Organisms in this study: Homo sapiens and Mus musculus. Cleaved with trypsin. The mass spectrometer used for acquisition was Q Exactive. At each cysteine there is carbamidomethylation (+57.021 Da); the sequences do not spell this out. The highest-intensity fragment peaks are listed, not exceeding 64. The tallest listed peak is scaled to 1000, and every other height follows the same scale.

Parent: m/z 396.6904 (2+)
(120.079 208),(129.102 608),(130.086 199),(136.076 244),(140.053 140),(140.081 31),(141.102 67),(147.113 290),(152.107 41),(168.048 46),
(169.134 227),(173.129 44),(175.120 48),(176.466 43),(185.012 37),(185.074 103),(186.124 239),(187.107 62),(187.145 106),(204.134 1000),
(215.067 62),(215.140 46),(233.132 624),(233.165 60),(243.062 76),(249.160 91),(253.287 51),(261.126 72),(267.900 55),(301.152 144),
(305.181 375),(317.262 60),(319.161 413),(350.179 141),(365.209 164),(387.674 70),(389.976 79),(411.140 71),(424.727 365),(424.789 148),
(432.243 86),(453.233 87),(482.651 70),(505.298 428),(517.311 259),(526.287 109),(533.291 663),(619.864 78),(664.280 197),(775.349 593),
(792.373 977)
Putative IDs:
1) KSEEDGK [fairly confident]
Mods: none; Theoretical neutral mass: 791.3661 Da; Matched intensity: 39%; Bonds covered: 4 of 6; Residues the ladder does not order: S2-E4
Peak assignments:
(120.079 208) "unknown",(129.102 608) "y1-H2O",(130.086 199) "y1-NH3",(136.076 244) "unknown",(140.053 140) "unknown",(140.081 31) "unknown",(141.102 67) "unknown",(147.113 290) "y1",(152.107 41) "unknown",(168.048 46) "unknown",
(169.134 227) "unknown",(173.129 44) "unknown",(175.120 48) "unknown",(176.466 43) "unknown",(185.012 37) "unknown",(185.074 103) "unknown",(186.124 239) "y2-H2O",(187.107 62) "y2-NH3",(187.145 106) "unknown",(204.134 1000) "y2",
(215.067 62) "unknown",(215.140 46) "unknown",(233.132 624) "unknown",(233.165 60) "unknown",(243.062 76) "unknown",(249.160 91) "unknown",(253.287 51) "unknown",(261.126 72) "unknown",(267.900 55) "unknown",(301.152 144) "y3-H2O",
(305.181 375) "unknown",(317.262 60) "unknown",(319.161 413) "y3",(350.179 141) "unknown",(365.209 164) "unknown",(387.674 70) "unknown",(389.976 79) "unknown",(411.140 71) "unknown",(424.727 365) "unknown",(424.789 148) "unknown",
(432.243 86) "unknown",(453.233 87) "unknown",(482.651 70) "unknown",(505.298 428) "unknown",(517.311 259) "unknown",(526.287 109) "unknown",(533.291 663) "unknown",(619.864 78) "unknown",(664.280 197) "y6",(775.349 593) "unknown",
(792.373 977) "p"